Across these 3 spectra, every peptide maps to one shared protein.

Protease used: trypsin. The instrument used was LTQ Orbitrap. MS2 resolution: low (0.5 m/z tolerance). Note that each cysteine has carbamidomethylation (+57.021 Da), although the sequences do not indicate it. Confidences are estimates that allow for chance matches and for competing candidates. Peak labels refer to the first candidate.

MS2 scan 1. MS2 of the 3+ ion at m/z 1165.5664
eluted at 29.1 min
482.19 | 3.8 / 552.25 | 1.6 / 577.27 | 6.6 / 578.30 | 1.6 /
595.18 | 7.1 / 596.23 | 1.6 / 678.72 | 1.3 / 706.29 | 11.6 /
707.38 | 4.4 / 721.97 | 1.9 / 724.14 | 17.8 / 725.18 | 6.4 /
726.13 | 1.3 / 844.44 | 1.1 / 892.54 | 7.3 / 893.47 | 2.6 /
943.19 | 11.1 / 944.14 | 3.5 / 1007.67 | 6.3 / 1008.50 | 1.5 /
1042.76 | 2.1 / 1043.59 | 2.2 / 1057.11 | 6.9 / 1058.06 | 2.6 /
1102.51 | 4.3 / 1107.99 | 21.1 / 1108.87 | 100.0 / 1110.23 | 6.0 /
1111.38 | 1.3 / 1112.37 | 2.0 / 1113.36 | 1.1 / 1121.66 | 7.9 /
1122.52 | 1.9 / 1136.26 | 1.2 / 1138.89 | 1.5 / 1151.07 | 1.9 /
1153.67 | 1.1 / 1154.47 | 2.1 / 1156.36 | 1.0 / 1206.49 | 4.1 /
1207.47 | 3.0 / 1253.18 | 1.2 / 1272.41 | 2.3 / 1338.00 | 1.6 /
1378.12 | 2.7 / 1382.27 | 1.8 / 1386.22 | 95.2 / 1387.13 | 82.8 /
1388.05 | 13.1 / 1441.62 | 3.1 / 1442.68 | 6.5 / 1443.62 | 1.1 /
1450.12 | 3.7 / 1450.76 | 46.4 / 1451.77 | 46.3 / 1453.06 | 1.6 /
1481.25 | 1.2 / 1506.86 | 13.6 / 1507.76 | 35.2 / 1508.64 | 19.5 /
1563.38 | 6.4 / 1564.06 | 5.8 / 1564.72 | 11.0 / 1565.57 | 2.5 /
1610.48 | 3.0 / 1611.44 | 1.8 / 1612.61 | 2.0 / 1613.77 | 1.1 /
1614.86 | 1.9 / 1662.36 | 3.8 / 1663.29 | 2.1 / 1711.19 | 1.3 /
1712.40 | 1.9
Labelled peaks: {"b5": 482.19, "b6-H2O": 577.27, "b6-H2O M+1": 578.30, "b7-H2O": 706.29, "b7-H2O M+1": 707.38, "b7": 724.14, "b7 M+1": 725.18, "y16^2": 892.54, "y17^2": 943.19, "y18^2": 1007.67, "y19^2": 1057.11, "b20^2": 1108.87, "b11": 1154.47, "y22^2": 1206.49, "y25^2": 1386.22, "y26-H2O^2": 1441.62, "y13": 1442.68, "y13 M+1": 1443.62, "y26^2": 1450.76, "y27^2": 1506.86}
Interpretation: ATPVLLEPMMAVEVETPEDYTGTVMGDLSSRR
How sure: almost certain

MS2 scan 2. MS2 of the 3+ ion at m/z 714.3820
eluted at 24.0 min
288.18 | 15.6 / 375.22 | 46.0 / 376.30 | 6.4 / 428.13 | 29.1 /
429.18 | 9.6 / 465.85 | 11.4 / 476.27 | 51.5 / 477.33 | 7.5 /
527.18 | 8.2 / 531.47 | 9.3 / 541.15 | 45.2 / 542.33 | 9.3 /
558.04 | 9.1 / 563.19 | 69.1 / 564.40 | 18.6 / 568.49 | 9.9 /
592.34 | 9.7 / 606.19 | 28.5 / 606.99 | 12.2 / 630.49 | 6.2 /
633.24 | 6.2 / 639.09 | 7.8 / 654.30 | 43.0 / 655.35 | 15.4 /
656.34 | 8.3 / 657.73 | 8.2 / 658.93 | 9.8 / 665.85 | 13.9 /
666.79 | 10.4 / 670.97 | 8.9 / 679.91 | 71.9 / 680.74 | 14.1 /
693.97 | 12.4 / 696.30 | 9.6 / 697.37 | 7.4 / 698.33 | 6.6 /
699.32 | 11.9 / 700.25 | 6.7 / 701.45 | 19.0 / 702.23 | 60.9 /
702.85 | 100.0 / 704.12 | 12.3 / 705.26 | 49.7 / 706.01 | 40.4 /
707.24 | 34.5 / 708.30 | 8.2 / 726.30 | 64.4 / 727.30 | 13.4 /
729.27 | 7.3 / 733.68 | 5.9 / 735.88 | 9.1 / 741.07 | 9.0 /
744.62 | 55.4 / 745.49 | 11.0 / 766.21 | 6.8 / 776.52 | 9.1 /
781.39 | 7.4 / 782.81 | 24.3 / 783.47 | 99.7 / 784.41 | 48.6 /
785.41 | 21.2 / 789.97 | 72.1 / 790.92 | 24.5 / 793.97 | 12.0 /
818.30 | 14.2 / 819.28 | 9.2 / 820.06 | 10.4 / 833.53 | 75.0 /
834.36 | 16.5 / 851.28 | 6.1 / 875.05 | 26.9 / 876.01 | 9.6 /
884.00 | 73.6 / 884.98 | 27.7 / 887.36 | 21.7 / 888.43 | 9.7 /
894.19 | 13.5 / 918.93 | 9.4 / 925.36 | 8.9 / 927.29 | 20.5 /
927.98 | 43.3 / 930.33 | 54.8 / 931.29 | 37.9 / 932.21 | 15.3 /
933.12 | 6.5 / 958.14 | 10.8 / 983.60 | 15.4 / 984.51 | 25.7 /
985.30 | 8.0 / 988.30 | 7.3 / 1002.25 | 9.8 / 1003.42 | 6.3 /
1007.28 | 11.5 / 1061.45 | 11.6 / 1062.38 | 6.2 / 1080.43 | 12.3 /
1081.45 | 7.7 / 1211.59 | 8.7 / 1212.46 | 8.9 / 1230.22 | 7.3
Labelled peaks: {"y2": 288.18, "y3": 375.22, "y8^2": 465.85, "y4 or b9^2": 476.27, "y9^2": 531.47, "b10^2": 541.15, "y5": 563.19, "b11^2": 606.19, "b6": 654.30, "b6 M+1": 655.35, "b12^2": 679.91, "y6": 726.30, "y6 M+1": 727.30, "y13^2": 744.62, "y7-NH3": 766.21, "y7": 783.47, "y7 M+1": 784.41, "b14^2": 789.97, "y14^2": 793.97, "b15^2": 833.53, "b16-H2O^2": 875.05, "b16^2": 884.00, "y16^2": 894.19, "y8": 930.33, "y8 M+1": 931.29, "y17^2": 958.14, "y9": 1061.45, "y9 M+1": 1062.38, "b10": 1080.43, "b10 M+1": 1081.45, "b11": 1211.59}
Interpretation: IIKAEVPLSEMFGYSTSLR
How sure: almost certain

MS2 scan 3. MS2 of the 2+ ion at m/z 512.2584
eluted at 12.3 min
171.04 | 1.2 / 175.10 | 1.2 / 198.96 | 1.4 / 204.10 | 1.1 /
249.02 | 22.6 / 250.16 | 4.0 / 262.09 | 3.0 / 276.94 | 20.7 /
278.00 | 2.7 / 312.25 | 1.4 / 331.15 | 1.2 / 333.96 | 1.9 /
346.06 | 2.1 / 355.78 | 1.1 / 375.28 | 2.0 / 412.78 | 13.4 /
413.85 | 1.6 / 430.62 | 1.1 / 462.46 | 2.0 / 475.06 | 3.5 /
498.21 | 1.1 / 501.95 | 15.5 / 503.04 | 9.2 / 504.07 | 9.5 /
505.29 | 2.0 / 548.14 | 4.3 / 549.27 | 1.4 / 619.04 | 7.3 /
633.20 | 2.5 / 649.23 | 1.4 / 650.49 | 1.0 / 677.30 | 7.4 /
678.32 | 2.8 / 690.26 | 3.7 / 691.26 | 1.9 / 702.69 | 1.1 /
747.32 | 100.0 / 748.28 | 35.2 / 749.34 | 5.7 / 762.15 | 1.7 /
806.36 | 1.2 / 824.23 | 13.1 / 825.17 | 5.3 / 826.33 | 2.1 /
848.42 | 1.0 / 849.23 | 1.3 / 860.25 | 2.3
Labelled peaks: {"a2": 249.02, "y2": 262.09, "b2": 276.94, "y3": 375.28, "b5-H2O": 501.95, "y4": 504.07, "y5": 633.20, "y6": 690.26, "y6 M+1": 691.26, "y7": 747.32, "y7 M+1": 748.28, "y8": 860.25}
Interpretation: YLGGEELSR
How sure: almost certain

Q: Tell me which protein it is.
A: Elongation factor G (fusA, A0A2N4TKK0, Ralstonia pickettii).

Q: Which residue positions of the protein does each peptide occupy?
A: YLGGEELSR (237-245), ATPVLLEPMMAVEVETPEDYTGTVMGDLSSRR (610-641), IIKAEVPLSEMFGYSTSLR (656-674).

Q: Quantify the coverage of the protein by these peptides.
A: The protein has 708 residues and they cover 60 of them (8%).